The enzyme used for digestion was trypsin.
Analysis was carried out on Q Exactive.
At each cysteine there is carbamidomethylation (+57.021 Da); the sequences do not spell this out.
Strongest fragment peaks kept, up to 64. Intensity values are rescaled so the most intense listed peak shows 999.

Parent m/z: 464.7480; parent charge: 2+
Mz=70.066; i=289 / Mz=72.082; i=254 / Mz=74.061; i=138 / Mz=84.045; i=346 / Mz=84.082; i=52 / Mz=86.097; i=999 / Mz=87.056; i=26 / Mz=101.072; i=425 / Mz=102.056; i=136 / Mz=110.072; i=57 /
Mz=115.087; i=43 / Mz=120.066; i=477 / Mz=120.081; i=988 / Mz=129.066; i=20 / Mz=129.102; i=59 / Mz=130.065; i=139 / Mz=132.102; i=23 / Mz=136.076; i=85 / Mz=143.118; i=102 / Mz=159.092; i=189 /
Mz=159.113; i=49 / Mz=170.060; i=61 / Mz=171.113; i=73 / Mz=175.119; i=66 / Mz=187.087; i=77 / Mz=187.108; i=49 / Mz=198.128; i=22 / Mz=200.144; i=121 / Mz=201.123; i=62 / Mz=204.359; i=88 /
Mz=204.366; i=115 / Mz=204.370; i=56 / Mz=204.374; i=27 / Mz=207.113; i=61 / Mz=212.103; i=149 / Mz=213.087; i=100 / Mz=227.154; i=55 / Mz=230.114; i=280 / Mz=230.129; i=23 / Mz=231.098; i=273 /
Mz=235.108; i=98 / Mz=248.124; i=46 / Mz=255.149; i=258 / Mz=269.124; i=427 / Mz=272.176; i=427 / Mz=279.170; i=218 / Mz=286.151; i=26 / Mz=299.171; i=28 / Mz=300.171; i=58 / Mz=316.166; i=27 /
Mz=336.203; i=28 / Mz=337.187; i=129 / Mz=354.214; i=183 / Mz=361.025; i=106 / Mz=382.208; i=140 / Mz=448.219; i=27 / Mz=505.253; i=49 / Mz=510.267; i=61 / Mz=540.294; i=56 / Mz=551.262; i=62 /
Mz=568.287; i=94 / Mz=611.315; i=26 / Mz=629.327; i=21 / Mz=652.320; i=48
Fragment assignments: y1 +T at 120.066, y2 +Q at 248.124, y6 at 629.327, b2 +WL at 300.171, b5 +PNG at 568.287, y1-H2O at 102.056, y2-H2O at 230.114, y2-NH3 at 231.098, y6-H2O at 611.315, b5-NH3 at 551.262, a2 at 272.176, a5 at 540.294, int(PNG) at 269.124, int(GIQ) at 299.171, int(LPNG) at 382.208, int(PNGIQ) at 510.267, imm. P at 70.066, imm. T at 74.061, imm. Q-NH3 at 84.045, imm. L/I at 86.097, imm. N at 87.056, imm. Q at 101.072, imm. W at 159.092
Peptide candidates: {"WLPNGIQT": 0.95}
Modified residues: none; Chemical formula: C43H65N11O12; Error: +0.0 ppm; Share of listed intensity explained: 54%; Bond coverage: 4 of 7; Observed mass: 927.481 Da